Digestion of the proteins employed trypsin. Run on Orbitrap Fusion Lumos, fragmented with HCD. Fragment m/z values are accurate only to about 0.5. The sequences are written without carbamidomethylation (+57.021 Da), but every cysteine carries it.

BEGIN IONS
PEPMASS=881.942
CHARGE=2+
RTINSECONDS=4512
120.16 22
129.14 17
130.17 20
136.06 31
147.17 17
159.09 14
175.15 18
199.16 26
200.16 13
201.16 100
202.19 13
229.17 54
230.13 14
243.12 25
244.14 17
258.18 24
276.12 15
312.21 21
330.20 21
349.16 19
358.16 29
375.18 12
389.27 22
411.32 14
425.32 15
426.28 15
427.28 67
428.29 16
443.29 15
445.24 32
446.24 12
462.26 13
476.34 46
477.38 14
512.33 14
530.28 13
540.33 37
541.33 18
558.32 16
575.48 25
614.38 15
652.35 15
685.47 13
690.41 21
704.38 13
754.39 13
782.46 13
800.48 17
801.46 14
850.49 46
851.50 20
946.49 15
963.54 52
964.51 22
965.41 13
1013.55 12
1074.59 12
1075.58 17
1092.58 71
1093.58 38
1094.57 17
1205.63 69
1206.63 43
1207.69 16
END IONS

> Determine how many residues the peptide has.
15 residues.

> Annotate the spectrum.
- 147.17: y1
- 276.12: y2
- 389.27: y3
- 476.34: y4
- 575.48: y5
- 690.41: y6
- 850.49: y7
- 963.54: y8
- 1092.58: y9
- 1205.63: y10
- 229.17: b2
- 358.16: b3
- 445.24: b4
- 558.32: b5
- 800.48: b7
- 129.14: y1-H2O
- 130.17: y1-NH3
- 258.18: y2-H2O
- 946.49: y8-NH3
- 1074.59: y9-H2O
- 1075.58: y9-NH3
- 427.28: b4-H2O
- 540.33: b5-H2O
- 782.46: b7-H2O
- 201.16: a2
- 330.20: a3
- 530.28: a5
- 428.29: b4-H2O iso1
- 446.24: b4 iso1
- 477.38: y4 iso1
- 541.33: b5-H2O iso1
- 851.50: y7 iso1
- 964.51: y8 iso1
- 1093.58: y9 iso1
- 1206.63: y10 iso1

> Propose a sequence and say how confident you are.
1. DIESLLELCDVSLEK [99%]